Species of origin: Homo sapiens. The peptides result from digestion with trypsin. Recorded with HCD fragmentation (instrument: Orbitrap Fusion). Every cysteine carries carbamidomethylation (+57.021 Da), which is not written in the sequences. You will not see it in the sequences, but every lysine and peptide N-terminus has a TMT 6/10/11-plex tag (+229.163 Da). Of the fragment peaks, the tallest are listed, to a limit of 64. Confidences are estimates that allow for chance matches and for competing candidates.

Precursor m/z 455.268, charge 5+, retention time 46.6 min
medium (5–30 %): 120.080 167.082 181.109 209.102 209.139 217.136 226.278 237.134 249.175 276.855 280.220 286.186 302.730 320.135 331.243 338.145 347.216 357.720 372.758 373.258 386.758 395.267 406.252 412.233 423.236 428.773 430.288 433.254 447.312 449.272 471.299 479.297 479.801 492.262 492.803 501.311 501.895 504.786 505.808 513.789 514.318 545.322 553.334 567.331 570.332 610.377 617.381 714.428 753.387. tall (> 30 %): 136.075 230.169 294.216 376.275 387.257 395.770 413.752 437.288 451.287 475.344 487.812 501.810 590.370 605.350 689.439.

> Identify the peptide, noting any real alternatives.
KWQTMIEAHVDVK, confident

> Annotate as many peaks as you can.
- y3, 590.370
- b3 2+, 451.287
- y1, 376.275
- b4 2+, 501.810
- y4, 689.439
- y2, 475.344
- b2 2+, 387.257
- whole tag, 230.169
- y5 2+, 413.752
- b1 2+, 294.216
- AH internal, 209.102
- y8 2+, 570.332
- b4-H2O 2+, 492.803
- EAH internal, 338.145
- HV-CO internal, 209.139
- y7 2+, 513.789
- EAH-H2O internal, 320.135
- b5 2+, 567.331
- y6 2+, 449.272
- y7-H2O 2+, 504.786
- AH-CO internal, 181.109
- HV internal, 237.134

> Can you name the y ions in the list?
y1, y2, y3, y4, y5, y6, y7 and y8.

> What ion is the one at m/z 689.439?
m/z 689.439: y4, the last 4 residues (VDVK), charge 1+.

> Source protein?
Small ribosomal subunit protein eS1 (RPS3A, P61247), residues 116 to 128.